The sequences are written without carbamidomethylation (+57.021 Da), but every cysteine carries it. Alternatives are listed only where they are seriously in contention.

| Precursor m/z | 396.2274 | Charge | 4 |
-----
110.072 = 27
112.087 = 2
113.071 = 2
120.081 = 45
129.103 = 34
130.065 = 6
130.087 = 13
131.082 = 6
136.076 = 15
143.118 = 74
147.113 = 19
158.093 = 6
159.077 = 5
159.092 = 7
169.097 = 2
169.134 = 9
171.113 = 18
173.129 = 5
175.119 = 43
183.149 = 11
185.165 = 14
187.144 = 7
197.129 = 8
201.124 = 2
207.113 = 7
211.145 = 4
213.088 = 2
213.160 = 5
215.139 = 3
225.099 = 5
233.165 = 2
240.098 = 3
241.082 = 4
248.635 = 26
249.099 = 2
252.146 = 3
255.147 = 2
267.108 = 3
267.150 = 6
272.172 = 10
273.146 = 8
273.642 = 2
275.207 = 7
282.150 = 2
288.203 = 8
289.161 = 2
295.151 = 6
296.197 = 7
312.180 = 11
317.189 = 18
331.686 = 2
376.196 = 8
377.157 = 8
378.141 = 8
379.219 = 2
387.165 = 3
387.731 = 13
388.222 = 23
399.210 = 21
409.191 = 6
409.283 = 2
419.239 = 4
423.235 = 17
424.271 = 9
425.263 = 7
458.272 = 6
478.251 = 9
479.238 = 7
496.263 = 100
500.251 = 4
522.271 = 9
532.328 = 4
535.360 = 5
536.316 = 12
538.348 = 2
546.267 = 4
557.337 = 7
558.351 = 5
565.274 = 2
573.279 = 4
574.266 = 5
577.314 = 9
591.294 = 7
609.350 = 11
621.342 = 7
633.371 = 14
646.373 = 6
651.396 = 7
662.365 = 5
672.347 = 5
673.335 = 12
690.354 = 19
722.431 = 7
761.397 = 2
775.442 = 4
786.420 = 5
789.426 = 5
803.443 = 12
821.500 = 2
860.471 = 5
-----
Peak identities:
175.119: y_1 +R
312.180: y_2 +H
399.210: y_3 +S
496.263: y_4 +P
248.635: y_4++
609.350: y_5 +L
722.431: y_6 +L
821.500: y_7 +V
171.113: b_2 +AV
565.274: b_5 +QEH
761.397: b_7 +PV
860.471: b_8 +V
158.093: y_1-NH3
295.151: y_2-NH3
478.251: y_4-H2O
479.238: y_4-NH3
143.118: a_2
296.197: internal-PVV
409.283: internal-PVVL
110.072: imm. H
112.087: imm. R-NH3
Peptide candidates:
  AVQEHPVVLLPSHR, 0.99
PTMs: none | Molecular formula: C71H116N22O19 | Calculated monoisotopic mass: 1580.8787 Da | Precursor mass error: +1.1 ppm | Intensity explained: 39% | Protein: Dihydroxyacetone phosphate acyltransferase (Gnpat, P98192)

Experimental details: Sample origin: Mus musculus. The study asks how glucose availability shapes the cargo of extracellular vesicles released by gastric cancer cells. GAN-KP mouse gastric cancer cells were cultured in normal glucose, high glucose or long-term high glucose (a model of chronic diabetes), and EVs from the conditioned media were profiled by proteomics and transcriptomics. Experimental condition: strain: GAN-KP gastric cancer cells; material: extracellular vesicles from conditioned medium. Proteins were cut into peptides with trypsin. MS/MS acquired on Q Exactive.